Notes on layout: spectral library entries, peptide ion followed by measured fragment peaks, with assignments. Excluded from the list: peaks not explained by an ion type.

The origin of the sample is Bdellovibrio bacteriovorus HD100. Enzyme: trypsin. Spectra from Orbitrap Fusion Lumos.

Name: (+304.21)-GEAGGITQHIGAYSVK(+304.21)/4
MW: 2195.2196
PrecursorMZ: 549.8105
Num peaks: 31
110.071 13 H immonium
136.076 19 Y immonium
275.698 3 y2++
305.214 8 cleaved tag
362.236 3 b1+
367.172 6 TQH internal
379.208 4 QHI internal
451.320 100 y1+
463.282 2 a2+
480.255 3 ITQH internal
491.278 17 b2+
562.315 6 b3+
578.307 32 b9++
619.337 7 b4+
634.849 14 b10++
637.420 12 y3+
663.360 34 b11++
676.358 33 b5+
698.878 29 b12++
704.398 1 y10++
704.899 1 y10++ iso1
761.446 3 a6+
780.410 6 b13++
789.442 11 b6+
800.486 2 y4+
814.920 13 b14-H2O++
823.928 4 b14++
890.490 6 b7+
928.548 4 y6+
1000.538 4 b8-H2O+
1018.549 19 b8+
ID confidence: 99%

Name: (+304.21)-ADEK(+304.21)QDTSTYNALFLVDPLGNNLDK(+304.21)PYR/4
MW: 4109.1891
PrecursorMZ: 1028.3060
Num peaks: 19
434.271 31 y4++
435.234 18 y3+
491.278 16 b2+
648.357 25 b6++
698.881 11 b7++
783.915 13 b9-H2O++
792.920 9 b9++
795.948 100 y11++
853.457 15 y12++
867.535 12 y4+
874.454 10 b10++
931.476 23 b11++
966.992 44 b12++
967.492 59 b12++ iso1
1023.530 29 b13++
1097.072 22 b14++
1260.662 15 b17++
1380.765 9 y9+
1590.890 25 y11+
ID confidence: 99%

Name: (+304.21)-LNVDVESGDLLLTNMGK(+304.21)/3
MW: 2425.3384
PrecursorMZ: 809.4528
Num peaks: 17
305.213 26 cleaved tag
389.129 10 ESGD internal
418.297 24 b1+
451.318 28 y1+
475.766 10 y6-NH3++
508.340 100 y2+
631.408 13 b3+
639.382 16 y3+
746.435 40 b4+
753.422 19 y4+
845.502 41 b5+
854.473 23 y5+
950.522 37 y6-NH3+
967.553 15 y6+
974.543 25 b6+
1233.624 32 b9+
1346.711 11 b10+
ID confidence: 99%

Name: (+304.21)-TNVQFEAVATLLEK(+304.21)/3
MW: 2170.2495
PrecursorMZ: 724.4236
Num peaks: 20
120.080 14 F immonium
277.118 21 FE internal
305.214 8 cleaved tag
348.155 16 FEA internal
405.175 10 QFE internal
451.320 48 y1+
520.304 28 b2+
562.353 7 y2-H2O+
580.361 61 y2+
619.373 34 b3+
693.445 64 y3+
747.430 100 b4+
806.527 13 y4+
894.502 13 b5+
907.577 15 y5+
978.615 4 y6+
1023.541 20 b6+
1094.578 32 b7+
1193.639 6 b8+
1347.725 4 b10-H2O+
ID confidence: 99%